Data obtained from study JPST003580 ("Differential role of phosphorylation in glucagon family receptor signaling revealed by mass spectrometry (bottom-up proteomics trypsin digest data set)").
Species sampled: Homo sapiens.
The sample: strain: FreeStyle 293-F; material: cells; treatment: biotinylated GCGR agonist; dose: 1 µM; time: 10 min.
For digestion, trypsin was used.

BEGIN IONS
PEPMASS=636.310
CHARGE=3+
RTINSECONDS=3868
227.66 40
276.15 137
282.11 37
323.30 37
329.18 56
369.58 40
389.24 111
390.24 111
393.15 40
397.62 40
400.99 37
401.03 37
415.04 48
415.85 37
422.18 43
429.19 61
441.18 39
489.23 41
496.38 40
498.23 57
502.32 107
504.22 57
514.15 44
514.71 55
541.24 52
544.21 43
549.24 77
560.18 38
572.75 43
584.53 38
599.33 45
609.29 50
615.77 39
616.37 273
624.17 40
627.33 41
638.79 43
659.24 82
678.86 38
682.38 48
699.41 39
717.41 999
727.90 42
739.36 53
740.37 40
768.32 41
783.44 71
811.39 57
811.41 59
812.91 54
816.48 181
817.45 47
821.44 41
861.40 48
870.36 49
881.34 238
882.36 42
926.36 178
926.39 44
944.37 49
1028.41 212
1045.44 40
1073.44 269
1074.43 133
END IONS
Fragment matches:
717.41 → y(6)
616.37 → y(5)
1073.44 → b(9)-H2O
816.48 → y(7)
926.36 → b(8)-H2O
276.15 → y(2)
389.24 → y(3)
502.32 → y(4)
549.24 → b(5)-H2O
429.19 → internal GSHF
811.39 → y(14)²⁺
329.18 → internal TNL
739.36 → y(12)²⁺
944.37 → b(8)
599.33 → y(5)-NH3
699.41 → y(6)-H2O
Suggested sequence: [Carbamidomethyl]-EVGSHFDDFVTNLIEK (70%); else something unlisted (30%)